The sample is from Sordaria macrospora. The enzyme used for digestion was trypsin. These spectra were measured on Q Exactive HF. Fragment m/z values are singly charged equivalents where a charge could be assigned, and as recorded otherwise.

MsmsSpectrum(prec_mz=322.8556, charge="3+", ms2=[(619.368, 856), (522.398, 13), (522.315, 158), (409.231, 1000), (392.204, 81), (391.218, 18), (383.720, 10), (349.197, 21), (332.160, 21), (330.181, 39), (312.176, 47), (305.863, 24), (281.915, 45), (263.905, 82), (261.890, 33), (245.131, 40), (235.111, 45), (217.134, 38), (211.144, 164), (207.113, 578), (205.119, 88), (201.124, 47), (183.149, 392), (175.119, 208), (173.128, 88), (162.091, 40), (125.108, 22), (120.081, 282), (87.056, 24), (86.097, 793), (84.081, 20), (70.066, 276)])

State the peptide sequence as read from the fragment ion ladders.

Neutral mass 965.545 Da (precursor m/z 322.8556, 3+).

y-ion series, C-terminus onward, starting at 19.018 (water plus a proton):
y1 175.119: +156.101 = R
y2 312.176: +137.057 = H
y3 409.231: +97.055 = P
y4 522.315: +113.084 = L/I
y5 619.368: +97.053 = P
MH+ exceeds the last y ion by 347.18, corresponding to an unread stretch

Reading, N- to C-terminus: {347.18}PLPHR (unresolved stretches are given as masses). Leu and Ile weigh the same, so both are written L.

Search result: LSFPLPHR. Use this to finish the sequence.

347.18: LSF, 347.185 by calculation
The whole peptide comes to 965.545 Da, against 965.545 measured.

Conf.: very high
Ion assignments:
mz,ion
409.231,y3
619.368,y5
86.097,imm. L/I
183.149,internal-PL-CO
120.081,imm. F
70.066,imm. P
175.119,y1
211.144,internal-PL
522.315,y4
173.128,a2
205.119,y3++
392.204,y3-NH3
201.124,b2
312.176,y2
245.131,internal-FP
330.181,b3-H2O
217.134,internal-FP-CO
332.160,internal-SFP
391.218,y3-H2O
383.720,y6++